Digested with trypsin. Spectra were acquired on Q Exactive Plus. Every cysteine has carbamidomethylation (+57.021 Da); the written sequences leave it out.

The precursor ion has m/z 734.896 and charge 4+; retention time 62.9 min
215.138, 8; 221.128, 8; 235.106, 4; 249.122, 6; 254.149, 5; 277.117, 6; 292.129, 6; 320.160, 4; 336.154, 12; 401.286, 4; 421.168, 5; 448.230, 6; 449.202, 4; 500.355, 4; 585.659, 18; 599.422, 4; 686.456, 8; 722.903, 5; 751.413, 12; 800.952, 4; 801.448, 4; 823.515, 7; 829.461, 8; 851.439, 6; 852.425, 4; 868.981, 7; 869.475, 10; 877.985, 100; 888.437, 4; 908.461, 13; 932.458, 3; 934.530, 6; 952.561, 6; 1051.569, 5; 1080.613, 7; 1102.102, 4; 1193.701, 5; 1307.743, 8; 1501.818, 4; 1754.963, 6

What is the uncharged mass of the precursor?
2935.555 Da. Working: subtract the proton mass 1.00728 from the m/z, then multiply by 4.

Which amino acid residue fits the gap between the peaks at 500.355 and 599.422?
The gap comes to 99.067. The residue that fits is valine (V), residue mass 99.068.

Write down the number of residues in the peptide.
A total of 27 residues.

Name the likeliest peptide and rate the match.
LTSGFEVTAYIPGVGHNLQEHSVVLIR [near certain, 99%]

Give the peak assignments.
y16^2+ (877.985); y16^3+ (585.659); y13^2+ (751.413); TAY internal (336.154); y16-NH3^2+ (869.475); y11 (1307.743); y6 (686.456); b2 (215.138); y15^2+ (829.461); y7 (823.515); y9 (1080.613); y16-H2O^2+ (868.981); y8 (952.561); y17^2+ (934.530); FE internal (277.117); FE-CO internal (249.122); SGF internal (292.129); PGVGH internal (448.230); y16 (1754.963); y10 (1193.701); y19^2+ (1051.569); PGV internal (254.149); y12^2+ (722.903); SGFE internal (421.168); y4 (500.355); y3 (401.286); y14^2+ M+1 (801.448); y13 (1501.818); y5 (599.422); b9-H2O (888.437); AY internal (235.106); y14^2+ (800.952); y20^2+ (1102.102)

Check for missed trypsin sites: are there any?
It has none.